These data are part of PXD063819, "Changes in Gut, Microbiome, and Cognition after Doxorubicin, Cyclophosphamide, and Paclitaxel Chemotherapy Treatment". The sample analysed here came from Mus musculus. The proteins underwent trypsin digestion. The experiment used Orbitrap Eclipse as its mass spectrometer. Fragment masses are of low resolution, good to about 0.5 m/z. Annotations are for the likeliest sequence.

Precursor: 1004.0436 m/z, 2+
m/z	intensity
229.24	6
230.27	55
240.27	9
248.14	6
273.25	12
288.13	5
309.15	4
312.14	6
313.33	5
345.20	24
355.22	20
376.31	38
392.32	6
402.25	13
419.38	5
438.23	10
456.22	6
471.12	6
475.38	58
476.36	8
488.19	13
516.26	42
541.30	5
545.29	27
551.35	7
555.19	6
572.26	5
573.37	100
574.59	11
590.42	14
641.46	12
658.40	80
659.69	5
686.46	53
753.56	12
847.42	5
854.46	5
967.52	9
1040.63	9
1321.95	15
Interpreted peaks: 573.37 = b4; 658.40 = a5; 475.38 = y2; 686.46 = b5; 516.26 = b3; 376.31 = y1; 545.29 = a4; 345.20 = b1; 1321.95 = y10; 590.42 = y3; 488.19 = a3; 402.25 = b2; 753.56 = y4; 1040.63 = b9; 967.52 = y6; 476.36 = y2 isotope; 555.19 = b4-H2O; 854.46 = b7; 572.26 = y3-H2O
Potential peptides:
  [+229.1629]-DGNGIPAADTLYDVK[+229.1629] | 99%
Theoretical neutral mass: 2006.0726 Da
Error: +0.0 ppm
Share of listed intensity explained: 72%
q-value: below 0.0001
Source protein: Sucrase-isomaltase, intestinal (Sis, F8VQM5)
Protein positions: 169-183
Organism: Mus musculus
Order not shown by the fragments: P6-A7, A8-D9, T10-L11